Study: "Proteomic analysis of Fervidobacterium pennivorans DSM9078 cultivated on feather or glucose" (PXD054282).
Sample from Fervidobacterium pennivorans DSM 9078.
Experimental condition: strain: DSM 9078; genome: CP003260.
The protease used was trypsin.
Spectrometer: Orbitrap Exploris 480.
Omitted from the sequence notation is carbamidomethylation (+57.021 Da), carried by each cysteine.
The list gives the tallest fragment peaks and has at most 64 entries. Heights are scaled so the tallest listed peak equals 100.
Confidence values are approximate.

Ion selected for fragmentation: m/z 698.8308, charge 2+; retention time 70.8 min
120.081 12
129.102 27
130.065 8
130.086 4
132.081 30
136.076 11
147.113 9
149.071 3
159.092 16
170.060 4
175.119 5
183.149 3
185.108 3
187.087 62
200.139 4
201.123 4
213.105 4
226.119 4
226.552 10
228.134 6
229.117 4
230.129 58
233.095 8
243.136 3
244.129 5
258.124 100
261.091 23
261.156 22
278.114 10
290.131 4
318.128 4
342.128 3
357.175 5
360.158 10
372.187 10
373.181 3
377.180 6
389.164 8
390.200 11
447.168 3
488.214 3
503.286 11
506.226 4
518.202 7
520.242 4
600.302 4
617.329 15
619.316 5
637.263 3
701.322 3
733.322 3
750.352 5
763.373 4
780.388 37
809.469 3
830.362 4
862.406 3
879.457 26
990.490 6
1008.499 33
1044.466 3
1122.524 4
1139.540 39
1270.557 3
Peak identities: [(147.11, "y1 +K"), (261.16, "y2 +N"), (390.20, "y3 +E"), (503.29, "y4 +L"), (617.33, "y5 +N"), (780.39, "y6 +Y"), (879.46, "y7 +V"), (1008.50, "y8 +E"), (1139.54, "y9 +M"), (258.12, "b2 +AW"), (389.16, "b3 +M"), (518.20, "b4 +E"), (129.10, "y1-H2O"), (130.09, "y1-NH3"), (244.13, "y2-NH3"), (372.19, "y3-H2O"), (600.30, "y5-NH3"), (990.49, "y8-H2O"), (230.13, "a2"), (200.14, "internal-NL-CO"), (201.12, "internal-EV-CO"), (228.13, "internal-NL"), (229.12, "internal-EV"), (233.10, "internal-ME-CO"), (243.14, "internal-LE"), (261.09, "internal-ME"), (278.11, "internal-YN"), (290.13, "internal-WM-CO"), (318.13, "internal-WM"), (357.18, "internal-NLE"), (360.16, "internal-MEV"), (377.18, "internal-VYN"), (447.17, "internal-WME"), (506.23, "internal-EVYN"), (520.24, "internal-YNLE"), (136.08, "Y immonium"), (159.09, "W immonium")]
Peptide matches:
1. AWMEVYNLENK (0.99)
Molecular formula: C63H93N15O19S
Theoretical neutral mass: 1395.6493 Da
Bonds covered: 9 of 10
From protein: Cellobiose phosphorylase (Ferpe_0439, H9UAN6)
Neutral mass: 1395.647 Da
Order not fixed by the main ion series: A1-W2